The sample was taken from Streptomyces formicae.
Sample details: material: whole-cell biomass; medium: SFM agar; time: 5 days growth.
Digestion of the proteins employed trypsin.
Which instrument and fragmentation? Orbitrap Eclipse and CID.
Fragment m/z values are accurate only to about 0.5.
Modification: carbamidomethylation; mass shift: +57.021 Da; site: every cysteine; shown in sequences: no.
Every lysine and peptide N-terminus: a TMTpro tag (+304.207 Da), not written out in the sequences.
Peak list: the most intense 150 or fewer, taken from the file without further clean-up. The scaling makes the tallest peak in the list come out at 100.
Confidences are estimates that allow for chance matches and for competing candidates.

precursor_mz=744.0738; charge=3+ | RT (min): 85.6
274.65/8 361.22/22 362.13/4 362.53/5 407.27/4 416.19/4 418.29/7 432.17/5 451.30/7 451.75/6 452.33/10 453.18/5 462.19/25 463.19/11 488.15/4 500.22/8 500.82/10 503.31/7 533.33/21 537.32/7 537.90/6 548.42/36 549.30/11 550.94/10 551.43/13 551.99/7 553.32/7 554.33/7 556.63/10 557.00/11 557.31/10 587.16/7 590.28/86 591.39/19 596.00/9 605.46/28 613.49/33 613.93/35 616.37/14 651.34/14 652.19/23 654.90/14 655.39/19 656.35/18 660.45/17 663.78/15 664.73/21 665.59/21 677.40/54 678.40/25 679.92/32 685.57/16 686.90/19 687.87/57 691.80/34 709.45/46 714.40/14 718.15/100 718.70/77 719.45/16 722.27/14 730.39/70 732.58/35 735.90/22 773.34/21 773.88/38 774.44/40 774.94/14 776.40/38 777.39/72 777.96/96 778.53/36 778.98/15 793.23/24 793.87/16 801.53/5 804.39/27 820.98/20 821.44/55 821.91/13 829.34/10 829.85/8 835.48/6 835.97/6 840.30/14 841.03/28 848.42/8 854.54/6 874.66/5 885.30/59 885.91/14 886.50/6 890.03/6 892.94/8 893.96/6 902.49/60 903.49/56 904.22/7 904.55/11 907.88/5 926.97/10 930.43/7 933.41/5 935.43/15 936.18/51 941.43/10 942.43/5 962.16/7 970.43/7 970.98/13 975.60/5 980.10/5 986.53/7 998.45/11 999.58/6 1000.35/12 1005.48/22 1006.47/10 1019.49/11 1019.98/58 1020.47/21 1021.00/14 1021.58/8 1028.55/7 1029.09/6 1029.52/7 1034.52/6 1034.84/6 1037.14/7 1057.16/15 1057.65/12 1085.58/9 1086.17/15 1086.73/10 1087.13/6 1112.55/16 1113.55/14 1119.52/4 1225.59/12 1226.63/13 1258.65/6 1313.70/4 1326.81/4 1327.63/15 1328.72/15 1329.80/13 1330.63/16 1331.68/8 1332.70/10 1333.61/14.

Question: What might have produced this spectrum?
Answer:
1. SFEAYPIITQVSGATSVR (99%)

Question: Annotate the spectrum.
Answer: y3 361.22, y3 isotope 362.13, y4 462.19, y10++ 503.31, y5 533.33, y6 590.28, y6 isotope 591.39, y12++ 616.37, b9++ 663.78, y7 677.40, y7 isotope 678.40, y8 776.40, b11++ 777.39, b12++ 821.44, b14++ 885.30, b5 902.49, b15++ 935.43, y10 1005.48, y10 isotope 1006.47, b17++ 1028.55, b7 1112.55, b8 1225.59, b9 1326.81

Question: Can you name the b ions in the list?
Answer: b5, b7, b8, b9, b11, b12, b14, b15 and b17.

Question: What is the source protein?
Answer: Aromatic amino acid aminotransferase (pat, A0A291QBL9), residues 114 to 131.